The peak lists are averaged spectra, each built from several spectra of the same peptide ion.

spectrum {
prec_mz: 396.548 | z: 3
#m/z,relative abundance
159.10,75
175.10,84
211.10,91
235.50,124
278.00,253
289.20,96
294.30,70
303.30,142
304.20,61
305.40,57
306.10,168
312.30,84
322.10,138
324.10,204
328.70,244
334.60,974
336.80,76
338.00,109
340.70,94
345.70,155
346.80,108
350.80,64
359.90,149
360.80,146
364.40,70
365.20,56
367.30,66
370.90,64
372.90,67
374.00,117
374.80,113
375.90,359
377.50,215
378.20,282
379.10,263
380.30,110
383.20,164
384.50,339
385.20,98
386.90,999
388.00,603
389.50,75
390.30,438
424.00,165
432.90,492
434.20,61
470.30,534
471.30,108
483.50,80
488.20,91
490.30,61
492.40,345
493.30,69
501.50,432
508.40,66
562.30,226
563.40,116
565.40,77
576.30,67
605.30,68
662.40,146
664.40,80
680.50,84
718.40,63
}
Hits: {"SVHPSPLSAHR": "99%"}
Mods: none | Chemical formula: C51H82N18O15 | Cleavages seen: 9 of 10
Ion assignments: 159.10 -> a2; 175.10 -> y1; 211.10 -> b4++; 303.30 -> b6++; 306.10 -> b3-H2O; 312.30 -> y2; 324.10 -> b3; 334.60 -> y9+++; 340.70 -> y6++; 359.90 -> b7++; 383.20 -> y3; 384.50 -> y7++; 432.90 -> y8++; 470.30 -> y4; 471.30 -> y4 isotope; 490.30 -> b5-H2O; 501.50 -> y9++; 508.40 -> b5; 605.30 -> b6; 680.50 -> y6; 718.40 -> b7

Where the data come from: The sample comes from Schizosaccharomyces pombe. Method used for fragmentation: CID. The fragment scans are low resolution (about ±0.5 m/z).